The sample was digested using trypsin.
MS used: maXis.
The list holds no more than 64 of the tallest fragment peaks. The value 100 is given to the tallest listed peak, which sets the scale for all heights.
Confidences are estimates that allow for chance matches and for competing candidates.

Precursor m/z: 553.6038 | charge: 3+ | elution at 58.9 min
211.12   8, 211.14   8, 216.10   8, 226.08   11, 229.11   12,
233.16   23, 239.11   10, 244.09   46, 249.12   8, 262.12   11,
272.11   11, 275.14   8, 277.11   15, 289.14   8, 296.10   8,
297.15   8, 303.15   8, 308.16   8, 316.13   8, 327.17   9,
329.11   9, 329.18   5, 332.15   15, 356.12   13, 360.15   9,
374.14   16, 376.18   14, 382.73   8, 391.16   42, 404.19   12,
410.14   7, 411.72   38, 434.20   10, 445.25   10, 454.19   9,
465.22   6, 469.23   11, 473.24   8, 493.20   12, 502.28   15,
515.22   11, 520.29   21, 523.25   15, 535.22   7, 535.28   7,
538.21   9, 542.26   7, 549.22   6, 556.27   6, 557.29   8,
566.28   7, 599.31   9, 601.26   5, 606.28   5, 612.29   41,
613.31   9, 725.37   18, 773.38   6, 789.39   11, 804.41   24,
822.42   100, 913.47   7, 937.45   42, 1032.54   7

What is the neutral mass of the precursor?
In daltons, 1657.790, from (m/z − 1.00728) × 3.

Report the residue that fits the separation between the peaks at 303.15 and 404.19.
The spacing of 101.04 matches threonine (T), whose residue mass is 101.05.

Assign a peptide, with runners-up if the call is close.
AFNEFLDPLAHTHF 0.99

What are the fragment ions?
y2: 303.15
b3-NH3: 316.13
internal-FNE: 391.16
y3: 404.19
y7(2+): 411.72
y8(2+): 469.23
internal-PLAHT: 520.29
y4-H2O: 523.25
y10(2+): 599.31
y5: 612.29
y6: 725.37
y7-H2O: 804.41
y7: 822.42
y8: 937.45